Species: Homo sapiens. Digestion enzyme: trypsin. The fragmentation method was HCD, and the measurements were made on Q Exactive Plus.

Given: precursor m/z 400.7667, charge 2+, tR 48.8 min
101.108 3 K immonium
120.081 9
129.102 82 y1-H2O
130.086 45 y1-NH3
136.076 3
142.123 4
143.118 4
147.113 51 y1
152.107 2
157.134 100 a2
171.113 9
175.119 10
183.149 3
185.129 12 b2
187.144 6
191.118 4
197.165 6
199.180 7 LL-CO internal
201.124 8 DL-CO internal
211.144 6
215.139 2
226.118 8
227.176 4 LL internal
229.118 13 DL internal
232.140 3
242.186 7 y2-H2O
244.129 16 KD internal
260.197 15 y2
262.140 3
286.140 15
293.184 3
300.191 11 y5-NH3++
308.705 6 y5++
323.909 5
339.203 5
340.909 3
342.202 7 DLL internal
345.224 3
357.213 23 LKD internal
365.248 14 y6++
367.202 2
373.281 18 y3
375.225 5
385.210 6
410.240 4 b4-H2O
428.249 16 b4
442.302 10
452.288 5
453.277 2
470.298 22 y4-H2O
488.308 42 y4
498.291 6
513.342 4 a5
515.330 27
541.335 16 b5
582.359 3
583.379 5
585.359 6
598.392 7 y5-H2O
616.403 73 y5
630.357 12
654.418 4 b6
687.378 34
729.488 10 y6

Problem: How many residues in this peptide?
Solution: It contains 7 residues.

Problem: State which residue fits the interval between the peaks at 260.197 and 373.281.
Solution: For a gap of 113.084, the match is leucine or isoleucine (L/I), with residue mass 113.084.

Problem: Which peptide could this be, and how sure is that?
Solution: ALKDLLK (confidence 99%)

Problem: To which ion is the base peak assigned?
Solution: What appears at m/z 157.134 is a2, namely the first 2 residues (AL), charge 1+, minus CO.

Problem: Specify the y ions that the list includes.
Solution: y1, y2, y3, y4, y5 and y6.

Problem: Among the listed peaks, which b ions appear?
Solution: b2, b4, b5 and b6.

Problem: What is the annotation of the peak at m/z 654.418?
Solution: m/z 654.418 corresponds to b6, i.e. the first 6 residues (ALKDLL), charge 1+.